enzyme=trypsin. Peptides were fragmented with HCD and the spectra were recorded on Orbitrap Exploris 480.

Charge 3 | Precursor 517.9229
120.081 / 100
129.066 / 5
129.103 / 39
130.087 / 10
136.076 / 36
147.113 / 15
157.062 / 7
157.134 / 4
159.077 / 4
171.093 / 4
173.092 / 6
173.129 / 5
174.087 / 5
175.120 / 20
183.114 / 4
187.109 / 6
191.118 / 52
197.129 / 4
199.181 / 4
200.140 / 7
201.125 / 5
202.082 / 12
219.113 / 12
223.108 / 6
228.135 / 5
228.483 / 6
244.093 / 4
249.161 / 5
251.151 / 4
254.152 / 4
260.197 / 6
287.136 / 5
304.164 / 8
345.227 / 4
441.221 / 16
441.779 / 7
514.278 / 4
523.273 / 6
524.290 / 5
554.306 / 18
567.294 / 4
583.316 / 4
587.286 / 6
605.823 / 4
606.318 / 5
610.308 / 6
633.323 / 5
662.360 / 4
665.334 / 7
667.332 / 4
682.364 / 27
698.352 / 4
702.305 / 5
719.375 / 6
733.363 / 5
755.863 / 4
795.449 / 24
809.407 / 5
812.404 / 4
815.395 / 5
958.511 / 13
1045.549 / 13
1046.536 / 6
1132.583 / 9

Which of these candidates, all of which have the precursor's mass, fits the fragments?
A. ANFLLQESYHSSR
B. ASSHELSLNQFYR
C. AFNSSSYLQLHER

Option C: AFNSSSYLQLHER.

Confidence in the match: 0.99
Fragment matches: 120.08 imm F, 191.12 a(2), 136.08 imm Y, 682.36 y(5), 795.45 y(6), 175.12 y(1), 554.31 y(4), 441.22 y(3), 958.51 y(7), 1045.55 y(8), 219.11 b(2), 202.08 int(NS), 1132.58 y(9), 304.16 y(2), 665.33 y(5)-NH3, 523.27 y(8)++, 610.31 y(10)++, 287.14 y(2)-NH3, 174.09 int(NS-CO), 667.33 y(11)++, 251.15 int(LH)